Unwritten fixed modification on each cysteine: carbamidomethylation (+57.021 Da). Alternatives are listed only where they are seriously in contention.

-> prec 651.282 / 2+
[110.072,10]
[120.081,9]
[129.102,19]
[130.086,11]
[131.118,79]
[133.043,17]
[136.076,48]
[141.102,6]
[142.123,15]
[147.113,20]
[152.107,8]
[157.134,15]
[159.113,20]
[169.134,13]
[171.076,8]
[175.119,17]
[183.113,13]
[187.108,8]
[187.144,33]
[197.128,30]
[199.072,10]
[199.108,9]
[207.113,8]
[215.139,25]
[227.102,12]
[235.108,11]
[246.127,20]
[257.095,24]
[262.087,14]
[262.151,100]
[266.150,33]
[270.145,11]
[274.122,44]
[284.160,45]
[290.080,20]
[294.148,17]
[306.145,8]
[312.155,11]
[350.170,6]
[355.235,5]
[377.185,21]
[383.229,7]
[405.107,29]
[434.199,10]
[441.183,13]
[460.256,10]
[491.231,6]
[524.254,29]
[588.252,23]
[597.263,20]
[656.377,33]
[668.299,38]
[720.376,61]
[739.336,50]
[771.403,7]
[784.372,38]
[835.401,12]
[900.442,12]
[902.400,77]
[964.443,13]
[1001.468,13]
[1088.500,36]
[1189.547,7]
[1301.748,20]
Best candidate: LCEDPVFM(ox)M(ox)K [0.90]
Theoretical neutral mass: 1300.5502 Da
Explained intensity: 26%
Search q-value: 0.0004
Neutral mass: 1300.549 Da
Order not fixed by the main ion series: L1-C2, E3-D4, P5-V6
Peaks accounted for:
m/z 120.08: imm F
m/z 129.10: y1-18
m/z 130.09: y1-17
m/z 133.04: imm C(cam)
m/z 147.11: y1
m/z 246.13: a2
m/z 274.12: b2
m/z 294.15: y2
m/z 377.19: y3-64
m/z 441.18: y3
m/z 524.25: y4-64
m/z 588.25: y4
m/z 720.38: y6-64
m/z 784.37: y6
m/z 835.40: y7-64
m/z 964.44: y8-64

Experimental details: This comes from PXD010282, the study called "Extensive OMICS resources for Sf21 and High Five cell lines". Organisms in this study: Spodoptera frugiperda and Trichoplusia ni. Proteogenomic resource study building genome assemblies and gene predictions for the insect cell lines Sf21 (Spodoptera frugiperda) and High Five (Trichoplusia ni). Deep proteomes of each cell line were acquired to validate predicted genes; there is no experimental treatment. Recorded for this sample: strain: Sf21; material: cells; extract: tryptic peptides, high pH reversed-phase prefractionated; method: MaxQuant Andromeda peak list, HCD FTMS. Enzyme used for proteolysis: trypsin. Processing: isotope clusters collapsed and converted to charge 1; other peaks left as measured.